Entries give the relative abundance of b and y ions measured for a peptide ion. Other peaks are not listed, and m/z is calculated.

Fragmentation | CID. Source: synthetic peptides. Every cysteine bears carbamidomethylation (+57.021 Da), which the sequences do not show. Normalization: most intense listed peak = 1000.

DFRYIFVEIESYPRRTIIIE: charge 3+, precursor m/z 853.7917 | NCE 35
261.145,39 "y2+"
263.103,13 "b2+"
348.179,7 "b5++"
374.229,14 "y3+"
419.204,51 "b3+"
471.248,24 "b7++"
487.313,16 "y4+"
499.311,57 "y8++"
535.769,28 "b8++"
580.843,50 "y9++"
582.267,34 "b4+"
588.360,24 "y5+"
592.311,32 "b9++"
624.359,505 "y10++"
688.880,37 "y11++"
695.351,82 "b5+"
700.348,46 "b11++"
744.461,102 "y6+"
745.422,1000 "y12++"
809.944,630 "y13++"
830.406,52 "b13++"
842.420,74 "b6+"
859.478,79 "y14++"
900.562,44 "y7+"
908.457,73 "b14++"
933.012,486 "y15++"
941.488,124 "b7+"
986.507,52 "b15++"
989.554,359 "y16++"
997.615,88 "y8+"
1070.531,539 "b8+"
1071.086,539 "y17++"
1093.573,24 "b17++"
1160.679,37 "y9+"
1183.615,39 "b9+"
1206.657,66 "b19++"
1222.670,16 "y19++"
1247.711,27 "y10+"
1312.657,146 "b10+"
1376.753,10 "y11+"
1399.689,25 "b11+"
1489.837,4 "y12+"
1562.753,10 "b12+"
1659.805,2 "b13+"
1717.948,1 "y14+"
1815.906,1 "b14+"
1865.017,2 "y15+"

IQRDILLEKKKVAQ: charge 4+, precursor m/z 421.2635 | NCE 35
147.076,69 "y1+"
199.629,45 "b3++"
218.114,9 "y2+"
234.494,17 "y6+++"
242.150,52 "b2+"
257.143,215 "b4++"
287.190,47 "y5++"
313.685,106 "b5++"
315.203,17 "y8+++"
317.182,7 "y3+"
351.237,1000 "y6++"
352.897,123 "y9+++"
370.227,64 "b6++"
370.561,64 "b9+++"
390.592,155 "y10+++"
398.251,52 "b3+"
413.259,210 "b10+++"
426.769,17 "b7++"
428.934,8 "y11+++"
445.277,44 "y4+"
455.957,37 "b11+++"
472.300,594 "y8++"
480.968,762 "y12+++"
488.980,66 "b12+++"
491.290,112 "b8++"
512.659,480 "b13+++"
513.278,542 "b4+"
528.842,702 "y9++"
573.372,75 "y5+"
585.384,255 "y10++"
619.385,4 "b10++"
626.362,145 "b5+"
642.898,47 "y11++"
683.432,13 "b11++"
701.467,12 "y6+"
732.967,4 "b12++"
739.446,63 "b6+"
830.509,2 "y7+"
852.530,20 "b7+"
981.573,13 "b8+"

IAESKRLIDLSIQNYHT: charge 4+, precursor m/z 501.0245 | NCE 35
185.128,10 "b2+"
229.138,5 "b6+++"
257.124,30 "y2+"
265.153,1 "b5++"
266.833,1 "b7+++"
267.619,22 "y4++"
314.171,26 "b3+"
331.648,210 "y5++"
342.870,3 "b9+++"
343.203,3 "b6++"
380.564,9 "b10+++"
388.190,149 "y6++"
399.745,11 "b7++"
401.203,2 "b4+"
409.575,161 "b11+++"
420.188,107 "y3+"
431.706,2 "y7++"
447.270,118 "b12+++"
456.287,18 "b8++"
488.248,15 "y8++"
489.956,575 "b13+++"
491.600,7 "y12+++"
513.801,23 "b9++"
527.970,136 "b14+++"
529.298,9 "b5+"
534.231,663 "y4+"
534.298,663 "y13+++"
563.309,4 "y14+++"
570.343,65 "b10++"
582.325,24 "b15+++"
602.304,1 "y10++"
613.859,1000 "b11++"
628.011,55 "b16+++"
630.002,12 "y16+++"
662.289,666 "y5+"
670.401,517 "b12++"
685.399,5 "b6+"
734.430,122 "b13++"
775.373,28 "y6+"
791.452,14 "b14++"
798.483,13 "b7+"
844.460,1 "y14++"
862.405,2 "y7+"
911.567,2 "b8+"
941.513,1 "b16++"
944.500,1 "y16++"
975.489,1 "y8+"
1026.594,3 "b9+"
1139.678,1 "b10+"
1226.710,1 "b11+"